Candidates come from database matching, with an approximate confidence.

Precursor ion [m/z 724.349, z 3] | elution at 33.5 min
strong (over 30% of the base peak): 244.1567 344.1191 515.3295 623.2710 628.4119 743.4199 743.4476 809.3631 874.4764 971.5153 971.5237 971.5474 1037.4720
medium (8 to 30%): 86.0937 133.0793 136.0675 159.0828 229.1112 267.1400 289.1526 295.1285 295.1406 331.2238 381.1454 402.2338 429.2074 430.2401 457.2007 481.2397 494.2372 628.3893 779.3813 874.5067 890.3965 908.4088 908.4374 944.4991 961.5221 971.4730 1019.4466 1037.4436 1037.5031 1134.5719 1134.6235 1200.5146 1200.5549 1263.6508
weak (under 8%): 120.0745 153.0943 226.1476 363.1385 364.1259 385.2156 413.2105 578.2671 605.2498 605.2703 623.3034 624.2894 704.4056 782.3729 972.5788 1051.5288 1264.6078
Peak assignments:
515.3295,y4
628.4119,y5
743.4476,y6
874.4764,y7
971.5237,y8
1263.6508,y10
381.1454,b3
494.2372,b4
623.2710,b5
809.3631,b6
908.4374,b7
1037.4720,b8
1200.5146,b9
385.2156,y3-NH3
363.1385,b3-H2O
364.1259,b3-NH3
605.2703,b5-H2O
1019.4466,b8-H2O
86.0937,L/I immonium
Best hit: ENHLEWVEYPMDILLNR
Match probability: 0.50
Lower-ranked matches: ENHLEWVEYPMDILINR (0.50)
Leucine and isoleucine cannot be told apart here.

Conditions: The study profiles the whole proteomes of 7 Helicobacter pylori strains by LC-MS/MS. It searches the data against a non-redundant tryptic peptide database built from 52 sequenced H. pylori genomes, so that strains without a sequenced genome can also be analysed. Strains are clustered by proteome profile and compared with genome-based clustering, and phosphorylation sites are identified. Conditions of this sample: organism: Helicobacter pylori. The sample was digested using trypsin.